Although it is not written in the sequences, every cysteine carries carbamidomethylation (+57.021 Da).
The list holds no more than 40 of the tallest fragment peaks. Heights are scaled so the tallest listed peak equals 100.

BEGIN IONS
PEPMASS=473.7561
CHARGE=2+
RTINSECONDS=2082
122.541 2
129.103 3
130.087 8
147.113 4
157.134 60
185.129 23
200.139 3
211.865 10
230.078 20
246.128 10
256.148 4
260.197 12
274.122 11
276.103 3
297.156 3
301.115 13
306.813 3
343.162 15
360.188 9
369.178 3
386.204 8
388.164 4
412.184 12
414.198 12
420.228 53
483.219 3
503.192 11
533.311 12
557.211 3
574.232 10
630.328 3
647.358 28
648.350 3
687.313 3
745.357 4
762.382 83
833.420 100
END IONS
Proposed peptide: IADNICIK (99%)
Modifications: only the fixed ones; Monoisotopic mass: 945.4954 Da; Bond coverage: 7 of 7; Protein: Probable transaldolase (tal, Q57B82); Taxon: Brucella abortus; Precursor neutral mass: 945.498 Da; Order taken from the database: none
What each peak is:
- y7+, 833.420
- y6+, 762.382
- a2+, 157.134
- y3+, 420.228
- y5+, 647.358
- b2+, 185.129
- internal DN, 230.078
- internal DNI, 343.162
- internal ADN, 301.115
- y2+, 260.197
- b4+, 414.198
- y4+, 533.311
- internal DNIC, 503.192
- internal IC, 274.122
- internal IC-CO, 246.128
- a4+, 386.204
- y1-NH3+, 130.087
- internal NIC, 388.164
- y1+, 147.113
- y6-NH3+, 745.357
- y1-H2O+, 129.103
- y5-NH3+, 630.328
- b6+, 687.313

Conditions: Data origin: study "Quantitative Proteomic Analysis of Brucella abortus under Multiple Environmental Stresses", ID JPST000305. Sample: Brucella abortus. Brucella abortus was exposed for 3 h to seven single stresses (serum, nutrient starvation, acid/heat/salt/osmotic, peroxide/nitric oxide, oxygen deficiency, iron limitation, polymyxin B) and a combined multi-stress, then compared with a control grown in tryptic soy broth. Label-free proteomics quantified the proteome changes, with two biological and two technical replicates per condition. Conditions of this sample: strain: 104-M; material: cells. The proteins had been digested by trypsin. Data were collected on Q Exactive.